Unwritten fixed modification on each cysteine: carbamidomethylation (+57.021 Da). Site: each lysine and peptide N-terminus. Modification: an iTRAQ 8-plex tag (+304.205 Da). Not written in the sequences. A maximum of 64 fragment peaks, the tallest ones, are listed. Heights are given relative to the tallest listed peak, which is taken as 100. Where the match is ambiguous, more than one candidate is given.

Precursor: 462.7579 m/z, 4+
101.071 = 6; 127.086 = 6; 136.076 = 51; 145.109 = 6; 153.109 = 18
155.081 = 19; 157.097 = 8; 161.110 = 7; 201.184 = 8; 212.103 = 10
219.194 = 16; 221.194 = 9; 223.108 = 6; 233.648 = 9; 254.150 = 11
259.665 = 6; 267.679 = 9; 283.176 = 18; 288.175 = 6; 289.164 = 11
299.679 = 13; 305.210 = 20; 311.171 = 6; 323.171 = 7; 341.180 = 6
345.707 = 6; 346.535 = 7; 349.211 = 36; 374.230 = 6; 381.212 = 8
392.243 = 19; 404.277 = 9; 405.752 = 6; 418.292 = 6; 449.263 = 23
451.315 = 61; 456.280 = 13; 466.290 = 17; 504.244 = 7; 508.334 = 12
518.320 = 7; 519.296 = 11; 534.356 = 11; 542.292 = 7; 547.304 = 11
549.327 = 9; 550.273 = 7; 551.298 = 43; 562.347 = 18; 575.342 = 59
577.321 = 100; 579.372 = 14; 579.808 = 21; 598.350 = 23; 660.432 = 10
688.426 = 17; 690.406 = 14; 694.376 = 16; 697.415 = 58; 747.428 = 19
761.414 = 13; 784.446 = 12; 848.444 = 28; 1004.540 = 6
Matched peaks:
mz,ion
451.32,y_1 +K
598.35,y_2 +M(ox)
299.68,y_2^2+
761.41,y_3 +Y
381.21,y_3^2+
848.44,y_4 +S
1004.54,y_6 +GV
551.30,y_7^2+ +P
579.81,y_8^2+ +G
392.24,b_1 +S
449.26,b_2 +G
577.32,b_3 +Q
690.41,b_4 +L
747.43,b_5 +G
534.36,y_2-CH4SO
267.68,y_2-CH4SO^2+
697.42,y_3-CH4SO
349.21,y_3-CH4SO^2+
784.45,y_4-CH4SO
519.30,y_7-CH4SO^2+
542.29,y_7-H2O^2+
549.33,a_3
127.09,internal-GP-CO
155.08,internal-GP
157.10,internal-GV
212.10,internal-GPG
254.15,internal-PGV
311.17,internal-GPGV
341.18,internal-PGVS
504.24,internal-PGVSY
101.07,Q immonium
136.08,Y immonium
305.21,tag ion
Likeliest peptide: SGQLGPGVSYM(ox)K (prob. 0.99)
Molecular formula: C67[13C]14H134N20[15N]2O24S
Monoisotopic mass: 1847.0072 Da
Intensity explained: 65%
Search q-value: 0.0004
Neutral mass: 1847.002 Da
Residues the ladder does not order: G7-V8

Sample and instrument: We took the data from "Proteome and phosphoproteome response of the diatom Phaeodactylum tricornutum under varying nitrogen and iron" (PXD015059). The sample was taken from Phaeodactylum tricornutum. Sample conditions: material: cells. Cleaved with trypsin. Mass spectrometer: LTQ Orbitrap Velos.